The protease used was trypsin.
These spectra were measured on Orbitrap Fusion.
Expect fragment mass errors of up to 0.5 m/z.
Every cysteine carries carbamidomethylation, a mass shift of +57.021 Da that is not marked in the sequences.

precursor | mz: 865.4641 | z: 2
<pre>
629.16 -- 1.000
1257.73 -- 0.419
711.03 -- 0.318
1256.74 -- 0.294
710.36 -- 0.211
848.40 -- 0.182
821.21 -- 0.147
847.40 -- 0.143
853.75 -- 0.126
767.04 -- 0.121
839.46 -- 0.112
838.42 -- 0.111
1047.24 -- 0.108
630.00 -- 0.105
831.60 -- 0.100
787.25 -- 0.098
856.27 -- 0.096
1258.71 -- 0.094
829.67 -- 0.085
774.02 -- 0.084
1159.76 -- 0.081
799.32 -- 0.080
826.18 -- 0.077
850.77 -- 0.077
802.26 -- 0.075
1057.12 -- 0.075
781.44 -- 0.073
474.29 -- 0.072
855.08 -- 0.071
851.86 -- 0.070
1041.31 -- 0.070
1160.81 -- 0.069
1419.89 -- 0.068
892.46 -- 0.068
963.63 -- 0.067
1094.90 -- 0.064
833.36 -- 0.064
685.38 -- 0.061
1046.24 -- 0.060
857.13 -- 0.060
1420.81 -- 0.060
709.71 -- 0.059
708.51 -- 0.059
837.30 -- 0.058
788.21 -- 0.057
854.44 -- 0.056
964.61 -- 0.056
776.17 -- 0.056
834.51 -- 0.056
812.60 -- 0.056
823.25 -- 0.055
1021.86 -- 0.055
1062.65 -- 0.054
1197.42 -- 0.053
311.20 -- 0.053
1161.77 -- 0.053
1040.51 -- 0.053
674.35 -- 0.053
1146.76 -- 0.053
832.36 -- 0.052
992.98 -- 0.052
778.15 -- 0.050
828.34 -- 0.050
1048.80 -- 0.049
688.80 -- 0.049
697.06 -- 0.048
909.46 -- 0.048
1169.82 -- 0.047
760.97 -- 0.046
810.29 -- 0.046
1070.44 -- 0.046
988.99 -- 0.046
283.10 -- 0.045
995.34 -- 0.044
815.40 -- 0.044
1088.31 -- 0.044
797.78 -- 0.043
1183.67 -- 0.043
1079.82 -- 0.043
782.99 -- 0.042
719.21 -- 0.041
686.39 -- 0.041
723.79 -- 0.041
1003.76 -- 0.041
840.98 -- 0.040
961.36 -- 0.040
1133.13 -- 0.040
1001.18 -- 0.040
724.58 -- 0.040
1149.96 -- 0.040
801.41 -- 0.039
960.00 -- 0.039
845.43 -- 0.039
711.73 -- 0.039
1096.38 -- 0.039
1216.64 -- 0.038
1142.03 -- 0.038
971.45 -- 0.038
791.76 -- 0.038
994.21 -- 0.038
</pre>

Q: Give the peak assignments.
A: {"708.51": "y(6)", "963.63": "y(9)", "1062.65": "y(10)", "1159.76": "y(11)", "1256.74": "y(12)", "629.16": "y(12)^2+", "1419.89": "y(13)", "710.36": "y(13)^2+", "311.20": "b(2)", "474.29": "b(3)", "838.42": "b(7)", "909.46": "b(8)", "283.10": "a(2)", "856.27": "precursor-H2O^2+", "1160.81": "y(11) 13C", "1420.81": "y(13) 13C"}

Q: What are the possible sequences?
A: FYYPPVAAITISYPK
Probability: 0.99